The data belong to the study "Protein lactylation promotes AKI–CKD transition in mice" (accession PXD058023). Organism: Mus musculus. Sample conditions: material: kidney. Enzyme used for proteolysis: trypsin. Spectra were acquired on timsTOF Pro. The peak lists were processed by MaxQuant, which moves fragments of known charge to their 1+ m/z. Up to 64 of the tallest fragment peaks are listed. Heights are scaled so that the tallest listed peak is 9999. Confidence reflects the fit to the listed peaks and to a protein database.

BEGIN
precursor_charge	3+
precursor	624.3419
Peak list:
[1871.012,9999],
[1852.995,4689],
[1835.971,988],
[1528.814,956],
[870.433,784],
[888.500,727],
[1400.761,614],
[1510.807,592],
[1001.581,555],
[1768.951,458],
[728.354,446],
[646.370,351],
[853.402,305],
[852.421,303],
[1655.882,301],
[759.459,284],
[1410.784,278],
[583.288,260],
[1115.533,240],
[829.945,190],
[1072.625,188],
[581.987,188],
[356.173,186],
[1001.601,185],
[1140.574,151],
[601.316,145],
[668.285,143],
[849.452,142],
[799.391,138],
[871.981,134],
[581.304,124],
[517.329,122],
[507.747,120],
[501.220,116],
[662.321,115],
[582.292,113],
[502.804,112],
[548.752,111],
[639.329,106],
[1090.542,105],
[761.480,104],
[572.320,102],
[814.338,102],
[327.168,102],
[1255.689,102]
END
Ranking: {"QK[+86.0368]QQEAALELEELKK": "good"}
Modifications: hydroxyisobutyrylation on K2
Formula: C81H139N21O29
Calculated monoisotopic mass: 1870.0048 Da
Precursor mass error: -0.5 ppm
Cleavages seen: 10 of 14
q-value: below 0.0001
Order taken from the database: Q4-E5, E12-K15
Ion assignments: 517.329 y4+, 646.370 y5+ +E, 759.459 y6+ +L, 888.500 y7+ +E, 1001.581 y8+ +L, 1072.625 y9+ +A, 1400.761 y12+ +QEA, 1528.814 y13+ +Q, 871.981 y14++ +K[+86.0368], 728.354 b5+, 799.391 b6+ +A, 870.433 b7+ +A, 1255.689 y11-NH3+, 1510.807 y13-H2O+, 581.304 b4-H2O+, 582.292 b4-NH3+, 356.173 b5-NH3++, 852.421 b7-H2O+, 853.402 b7-NH3+, 1871.012 p+, 501.220 internal ELEE